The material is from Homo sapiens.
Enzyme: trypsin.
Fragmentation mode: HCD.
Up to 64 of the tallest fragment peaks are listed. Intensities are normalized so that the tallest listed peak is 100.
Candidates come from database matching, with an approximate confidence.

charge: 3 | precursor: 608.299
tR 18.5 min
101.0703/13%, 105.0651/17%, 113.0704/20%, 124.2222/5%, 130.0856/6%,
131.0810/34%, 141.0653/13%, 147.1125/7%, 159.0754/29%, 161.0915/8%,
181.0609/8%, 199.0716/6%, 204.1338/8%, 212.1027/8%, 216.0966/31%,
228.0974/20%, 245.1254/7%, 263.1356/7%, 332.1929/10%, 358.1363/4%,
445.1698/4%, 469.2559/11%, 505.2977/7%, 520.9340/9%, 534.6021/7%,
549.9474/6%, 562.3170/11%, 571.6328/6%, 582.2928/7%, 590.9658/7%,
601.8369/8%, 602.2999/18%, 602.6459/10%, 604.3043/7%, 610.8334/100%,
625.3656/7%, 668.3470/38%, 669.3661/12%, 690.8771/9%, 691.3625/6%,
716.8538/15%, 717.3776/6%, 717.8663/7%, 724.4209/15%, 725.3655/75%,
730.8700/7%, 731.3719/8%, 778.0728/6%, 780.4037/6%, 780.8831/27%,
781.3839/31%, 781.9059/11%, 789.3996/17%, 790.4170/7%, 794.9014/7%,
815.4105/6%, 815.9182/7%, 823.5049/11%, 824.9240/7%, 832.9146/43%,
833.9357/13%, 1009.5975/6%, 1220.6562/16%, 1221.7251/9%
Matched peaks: 147.1125 y1 +K, 204.1338 y2 +G, 332.1929 y3 +Q, 469.2559 y4 +H, 724.4209 y6 +VR, 562.3170 y9²⁺ +NWV, 1220.6562 y10 +P, 610.8334 y10²⁺, 668.3470 y11²⁺ +D, 725.3655 y12²⁺ +N, 789.3996 y13²⁺ +Q, 832.9146 y14²⁺ +S, 159.0754 b2 +GT, 130.0856 y1-NH3, 716.8538 y12-NH3²⁺, 780.4037 y13-H2O²⁺, 780.8831 y13-NH3²⁺, 141.0653 b2-H2O, 228.0974 b3-H2O, 131.0810 a2, 602.2999 precursor-H2O³⁺, 212.1027 int. PN, 216.0966 int. SQ, 358.1363 int. QND, 445.1698 int. SQND, 101.0703 immonium Q, 781.3839 y13-NH3²⁺ 13C
Best candidate: GTSQNDPNWVVRHQGK
Match confidence: almost certain, 99%
Competing matches: nothing close
Molecular formula: C77H119N27O25
Share of listed intensity explained: 67%
Bond coverage: 11 of 15
Source protein: Thrombospondin-1 (THBS1, P07996)
Order taken from the database: G1-T2, N8-V10, V11-R12